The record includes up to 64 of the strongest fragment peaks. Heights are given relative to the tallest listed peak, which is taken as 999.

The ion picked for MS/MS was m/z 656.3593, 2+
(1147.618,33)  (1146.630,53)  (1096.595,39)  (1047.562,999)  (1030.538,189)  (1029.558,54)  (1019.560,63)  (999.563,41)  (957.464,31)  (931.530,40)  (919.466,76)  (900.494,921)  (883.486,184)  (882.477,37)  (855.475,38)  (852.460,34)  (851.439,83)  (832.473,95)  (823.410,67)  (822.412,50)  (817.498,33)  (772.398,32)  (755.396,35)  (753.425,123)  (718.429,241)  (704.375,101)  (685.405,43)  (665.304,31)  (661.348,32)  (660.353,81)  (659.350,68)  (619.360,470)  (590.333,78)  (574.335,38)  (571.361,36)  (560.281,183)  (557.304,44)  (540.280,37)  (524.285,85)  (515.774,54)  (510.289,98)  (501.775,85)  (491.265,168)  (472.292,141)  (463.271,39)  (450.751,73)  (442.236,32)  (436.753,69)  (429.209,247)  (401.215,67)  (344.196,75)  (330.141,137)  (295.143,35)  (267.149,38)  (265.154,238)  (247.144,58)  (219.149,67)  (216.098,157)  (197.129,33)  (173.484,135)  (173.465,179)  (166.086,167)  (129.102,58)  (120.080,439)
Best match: TNNVKPVFFVF 99%
Modifications: none | Elemental formula: C65H94N14O15 | Explained intensity: 61% | Bond coverage: 8 of 10 | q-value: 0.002 | Residues the ladder does not order: T1-N2, P6-V7
Peak labels:
(1147.618,33) [n/a]  (1146.630,53) [b10]  (1096.595,39) [n/a]  (1047.562,999) [b9]  (1030.538,189) [b9-NH3]  (1029.558,54) [b9-H2O]  (1019.560,63) [n/a]  (999.563,41) [n/a]  (957.464,31) [n/a]  (931.530,40) [n/a]  (919.466,76) [n/a]  (900.494,921) [b8]  (883.486,184) [n/a]  (882.477,37) [b8-H2O]  (855.475,38) [n/a]  (852.460,34) [n/a]  (851.439,83) [n/a]  (832.473,95) [n/a]  (823.410,67) [n/a]  (822.412,50) [n/a]  (817.498,33) [n/a]  (772.398,32) [n/a]  (755.396,35) [n/a]  (753.425,123) [b7]  (718.429,241) [n/a]  (704.375,101) [n/a]  (685.405,43) [n/a]  (665.304,31) [n/a]  (661.348,32) [n/a]  (660.353,81) [n/a]  (659.350,68) [n/a]  (619.360,470) [n/a]  (590.333,78) [PVFFV internal]  (574.335,38) [n/a]  (571.361,36) [n/a]  (560.281,183) [n/a]  (557.304,44) [b5]  (540.280,37) [b5-NH3]  (524.285,85) [b9²⁺]  (515.774,54) [b9-NH3²⁺]  (510.289,98) [n/a]  (501.775,85) [n/a]  (491.265,168) [PVFF internal]  (472.292,141) [KPVF internal]  (463.271,39) [n/a]  (450.751,73) [b8²⁺]  (442.236,32) [b8-NH3²⁺]  (436.753,69) [n/a]  (429.209,247) [b4]  (401.215,67) [a4]  (344.196,75) [PVF internal]  (330.141,137) [b3]  (295.143,35) [FF internal]  (267.149,38) [FF-CO internal]  (265.154,238) [y2]  (247.144,58) [y2-H2O]  (219.149,67) [n/a]  (216.098,157) [b2]  (197.129,33) [PV internal]  (173.484,135) [n/a]  (173.465,179) [n/a]  (166.086,167) [y1]  (129.102,58) [n/a]  (120.080,439) [Imm-F]

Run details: Sample: Schizosaccharomyces japonicus. Experimental condition: material: vegetative cells; genotype: Pab2-TurboID fusion; treatment: bait: Pab2-TurboID proximity labeling; extract: streptavidin enrichment of biotinylated proteins. Digestion: trypsin. Instrument and fragmentation method: Orbitrap Fusion, HCD.